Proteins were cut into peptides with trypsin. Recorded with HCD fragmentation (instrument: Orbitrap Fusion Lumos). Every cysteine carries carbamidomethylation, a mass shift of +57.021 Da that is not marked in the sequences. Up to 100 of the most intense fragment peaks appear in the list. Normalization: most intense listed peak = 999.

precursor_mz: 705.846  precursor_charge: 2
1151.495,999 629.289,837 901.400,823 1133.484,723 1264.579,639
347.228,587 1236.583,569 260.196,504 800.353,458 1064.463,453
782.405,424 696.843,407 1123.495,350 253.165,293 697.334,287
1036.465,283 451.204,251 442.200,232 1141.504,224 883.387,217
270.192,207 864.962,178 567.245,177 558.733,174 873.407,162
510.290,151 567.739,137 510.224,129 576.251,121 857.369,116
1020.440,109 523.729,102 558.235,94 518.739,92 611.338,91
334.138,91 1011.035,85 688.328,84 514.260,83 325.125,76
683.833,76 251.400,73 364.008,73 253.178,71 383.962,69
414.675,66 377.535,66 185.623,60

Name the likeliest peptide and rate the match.
1. LRDEDGNTYSLK	very high, 99%

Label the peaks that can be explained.
b10: 1151.495
b5: 629.289
b8: 901.400
b10-H2O: 1133.484
b11: 1264.579
y3: 347.228
a11: 1236.583
y2: 260.196
b7: 800.353
b9: 1064.463
y7: 782.405
prec-H2O++: 696.843
y10-H2O: 1123.495
b2-NH3: 253.165
prec-NH3++: 697.334
a9: 1036.465
b8++: 451.204
b8-H2O++: 442.200
y10: 1141.504
b8-H2O: 883.387
b2: 270.192
b10-H2O++: 567.245
a8: 873.407
y4: 510.290
b10-NH3++: 567.739
b10++: 576.251
b9-H2O++: 523.729
y5: 611.338
b4: 514.260

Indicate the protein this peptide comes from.
Putative lipid-binding protein (CTHT_0056130, G0SC68, Chaetomium thermophilum), residues 1062 to 1073.